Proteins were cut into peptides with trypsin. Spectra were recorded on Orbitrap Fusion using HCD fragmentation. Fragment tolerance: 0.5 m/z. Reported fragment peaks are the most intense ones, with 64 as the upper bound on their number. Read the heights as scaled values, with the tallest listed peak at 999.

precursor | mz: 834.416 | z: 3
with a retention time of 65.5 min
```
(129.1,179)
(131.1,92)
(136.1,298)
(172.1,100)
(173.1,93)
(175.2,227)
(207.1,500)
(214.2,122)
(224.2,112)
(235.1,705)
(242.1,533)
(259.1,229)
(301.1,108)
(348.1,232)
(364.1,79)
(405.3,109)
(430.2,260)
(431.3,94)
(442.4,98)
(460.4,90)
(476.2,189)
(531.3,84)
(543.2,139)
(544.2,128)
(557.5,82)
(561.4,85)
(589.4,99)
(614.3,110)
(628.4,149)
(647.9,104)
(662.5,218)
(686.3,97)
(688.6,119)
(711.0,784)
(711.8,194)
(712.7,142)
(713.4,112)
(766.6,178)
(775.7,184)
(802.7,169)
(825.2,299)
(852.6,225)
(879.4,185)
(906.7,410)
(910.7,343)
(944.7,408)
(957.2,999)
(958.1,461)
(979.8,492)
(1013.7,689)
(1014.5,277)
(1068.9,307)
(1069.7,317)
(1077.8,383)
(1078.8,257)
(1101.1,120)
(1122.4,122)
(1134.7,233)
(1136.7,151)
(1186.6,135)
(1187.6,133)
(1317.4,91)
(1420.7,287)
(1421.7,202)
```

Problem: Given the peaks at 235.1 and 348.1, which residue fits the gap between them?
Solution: They sit 113.0 apart, and that matches leucine or isoleucine (L/I) (residue mass 113.1).

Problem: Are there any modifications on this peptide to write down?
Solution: No, none.

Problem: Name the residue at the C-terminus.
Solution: R = arginine.

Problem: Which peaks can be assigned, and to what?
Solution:
y1 175.2
y4 531.3
y9 1186.6
y10^2 662.5
y11 1420.7
y11^2 711.0
y12^2 775.7
y13^2 825.2
y14^2 906.7
y15^2 957.2
y16^2 1013.7
y17^2 1077.8
b2 235.1
b3 348.1
b4 476.2
b5 589.4
y12-H2O^2 766.6
a2 207.1
a5 561.4
imm Y 136.1
y11 M+1 1421.7

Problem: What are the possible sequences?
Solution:
#1 AYIQITYVEPHFDTYELKDR - almost certain